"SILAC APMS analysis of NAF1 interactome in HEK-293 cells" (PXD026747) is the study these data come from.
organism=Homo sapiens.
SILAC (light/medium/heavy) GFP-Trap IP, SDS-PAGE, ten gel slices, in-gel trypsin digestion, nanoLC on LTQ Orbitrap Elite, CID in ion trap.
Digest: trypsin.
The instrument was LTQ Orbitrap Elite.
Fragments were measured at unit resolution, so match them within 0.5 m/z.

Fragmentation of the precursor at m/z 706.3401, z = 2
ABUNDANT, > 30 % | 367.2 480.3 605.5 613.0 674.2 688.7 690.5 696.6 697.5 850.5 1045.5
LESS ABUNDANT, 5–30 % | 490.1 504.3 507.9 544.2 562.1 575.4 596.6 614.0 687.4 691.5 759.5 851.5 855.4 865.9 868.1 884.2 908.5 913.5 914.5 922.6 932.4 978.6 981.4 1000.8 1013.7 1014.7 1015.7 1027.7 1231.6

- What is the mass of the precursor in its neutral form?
  Subtract 1.00728 from the m/z and multiply the result by 2: 1410.666 Da.

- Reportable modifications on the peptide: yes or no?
  Yes. Modification(s): carbamidomethylation on C7 and a heavy SILAC label on R12.

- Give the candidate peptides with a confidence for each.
  * SDSGSQC(cam)PLLWR(+6) (0.99)

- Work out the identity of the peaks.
  367.2 = y2, 480.3 = y3, 544.2 = b6-H2O, 562.1 = b6 or y9²⁺, 575.4 = y4-H2O, 605.5 = y10²⁺, 690.5 = y5, 691.5 = y5 13C, 850.5 = y6, 851.5 = y6 13C, 932.4 = b9, 978.6 = y7, 1045.5 = b10, 1231.6 = b11

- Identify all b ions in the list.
  b9, b10 and b11.

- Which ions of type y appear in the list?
  y2, y3, y5, y6, y7 and y10.